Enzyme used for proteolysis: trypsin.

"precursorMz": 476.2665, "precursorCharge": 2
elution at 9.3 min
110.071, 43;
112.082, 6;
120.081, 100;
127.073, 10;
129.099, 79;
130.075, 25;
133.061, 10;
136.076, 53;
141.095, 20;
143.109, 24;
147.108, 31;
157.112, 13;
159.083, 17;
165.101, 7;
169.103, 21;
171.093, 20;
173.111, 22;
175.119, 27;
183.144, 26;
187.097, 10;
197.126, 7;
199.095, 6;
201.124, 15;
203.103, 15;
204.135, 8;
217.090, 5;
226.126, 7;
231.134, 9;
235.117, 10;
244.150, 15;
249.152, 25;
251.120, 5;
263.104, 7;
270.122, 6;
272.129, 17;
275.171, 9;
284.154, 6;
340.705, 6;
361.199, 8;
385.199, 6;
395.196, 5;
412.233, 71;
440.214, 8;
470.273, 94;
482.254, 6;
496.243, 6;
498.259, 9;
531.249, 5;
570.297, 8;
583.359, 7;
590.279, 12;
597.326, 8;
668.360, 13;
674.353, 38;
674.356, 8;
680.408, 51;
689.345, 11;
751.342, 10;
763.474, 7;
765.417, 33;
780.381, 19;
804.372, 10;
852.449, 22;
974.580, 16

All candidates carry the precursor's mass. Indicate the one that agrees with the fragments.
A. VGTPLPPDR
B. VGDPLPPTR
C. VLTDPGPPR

B

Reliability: 99%
Peak identities: {"y4+": 470.273, "y6+": 680.408, "y1+": 175.119, "y8+": 852.449, "b3+": 272.129, "y5+": 583.359, "b5+": 482.254, "y6++": 340.705}